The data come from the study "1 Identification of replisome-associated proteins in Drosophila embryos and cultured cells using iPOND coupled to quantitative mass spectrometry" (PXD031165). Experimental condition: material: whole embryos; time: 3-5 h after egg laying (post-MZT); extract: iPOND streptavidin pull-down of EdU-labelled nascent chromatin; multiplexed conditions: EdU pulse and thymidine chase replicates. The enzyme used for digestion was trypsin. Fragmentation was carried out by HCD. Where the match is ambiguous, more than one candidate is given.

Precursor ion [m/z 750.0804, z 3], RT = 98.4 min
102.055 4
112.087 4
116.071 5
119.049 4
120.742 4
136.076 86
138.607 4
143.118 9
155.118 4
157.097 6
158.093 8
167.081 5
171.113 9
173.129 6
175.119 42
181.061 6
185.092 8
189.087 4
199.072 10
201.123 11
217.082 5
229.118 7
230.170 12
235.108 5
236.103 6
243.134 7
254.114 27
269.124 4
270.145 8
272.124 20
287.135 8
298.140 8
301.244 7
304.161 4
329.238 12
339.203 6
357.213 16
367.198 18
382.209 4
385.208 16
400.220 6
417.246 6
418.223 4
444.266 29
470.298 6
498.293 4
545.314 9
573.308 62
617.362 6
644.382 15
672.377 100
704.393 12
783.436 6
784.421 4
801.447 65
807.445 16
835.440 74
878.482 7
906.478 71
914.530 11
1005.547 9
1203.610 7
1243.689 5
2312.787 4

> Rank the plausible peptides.
[TMT6plex]-VDEVYAVESLIPSSLLER
Chance of being right: 0.99

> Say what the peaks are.
mz,ion
102.055,E immonium
112.087,R-17 immonium
136.076,Y immonium
143.118,internal AV-28
157.097,internal PS-28
158.093,y1-17
167.081,internal PS-18
171.113,internal AV
173.129,internal SL-28
175.119,y1
185.092,internal PS
189.087,internal ES-28
199.072,internal ES-18
201.123,internal SL
217.082,internal ES
229.118,internal EV
230.170,cleaved tag
235.108,internal YA
243.134,internal LE
254.114,internal PSS-18
272.124,internal PSS
287.135,y2-17
301.244,a1
304.161,y2
329.238,b1
385.208,internal IPSS
400.220,y3-17
417.246,y3
444.266,b2
498.293,internal PSSLL
545.314,a3
573.308,b3
617.362,y5
644.382,a4
672.377,b4
704.393,y6
783.436,y7-18
784.421,y7-17
801.447,y7
807.445,a5
835.440,b5
878.482,a6
906.478,b6
914.530,y8
1005.547,b7
1203.610,b9-18
1243.689,y11